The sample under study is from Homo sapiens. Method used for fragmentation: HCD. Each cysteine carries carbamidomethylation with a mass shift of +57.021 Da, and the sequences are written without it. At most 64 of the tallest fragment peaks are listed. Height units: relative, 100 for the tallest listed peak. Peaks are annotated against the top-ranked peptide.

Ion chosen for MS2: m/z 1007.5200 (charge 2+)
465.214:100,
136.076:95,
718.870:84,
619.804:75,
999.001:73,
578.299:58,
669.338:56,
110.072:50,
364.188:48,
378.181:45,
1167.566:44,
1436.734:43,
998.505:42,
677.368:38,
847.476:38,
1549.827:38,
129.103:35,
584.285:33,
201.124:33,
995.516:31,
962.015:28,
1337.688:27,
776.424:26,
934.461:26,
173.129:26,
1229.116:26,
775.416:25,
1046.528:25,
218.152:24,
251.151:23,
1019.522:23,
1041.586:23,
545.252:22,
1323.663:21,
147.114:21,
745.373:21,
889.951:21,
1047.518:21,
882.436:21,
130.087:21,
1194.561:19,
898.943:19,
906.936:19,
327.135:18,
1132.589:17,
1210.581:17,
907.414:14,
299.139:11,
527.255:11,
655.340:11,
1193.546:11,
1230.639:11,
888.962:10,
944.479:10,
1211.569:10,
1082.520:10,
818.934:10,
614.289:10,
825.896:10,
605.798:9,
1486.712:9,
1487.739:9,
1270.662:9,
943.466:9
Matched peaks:
y1 +K 147.114
y2 +A 218.152
y3 +C 378.181
y4 +S 465.214
y5 +I 578.299
y6 +V 677.368
y7 +V 776.424
y8 +A 847.476
y10 +GD 1019.522
y11 +I 1132.589
b4 545.252
b6 +LS 745.373
b7 +H 882.436
b8 +I 995.516
b10 +GD 1167.566
b10++ 584.285
b11++ +A 619.804
b12 +V 1337.688
b12++ 669.338
b13 +V 1436.734
b13++ 718.870
b14 +I 1549.827
b14++ 775.416
b15++ +S 818.934
b16++ +C 898.943
b17++ +A 934.461
y1-H2O 129.103
y1-NH3 130.087
y2-NH3 201.124
y9-H2O 944.479
b16-H2O++ 889.951
parent-H2O++ 998.505
parent-NH3++ 999.001
internal HI 251.151
imm H 110.072
Rank 1: ICRDLSHIGDAVVISCAK
Confidence: near certain, 99%
Alternative assignments: none
Modified residues: only the fixed ones
Calculated mass: 2013.0136 Da
Precursor error: +5.9 ppm
Protein match: Proliferating cell nuclear antigen (PCNA, P12004)
Measured neutral mass: 2013.025 Da
Residues whose order the peaks leave open: I1-D4, L5-S6, G9-D10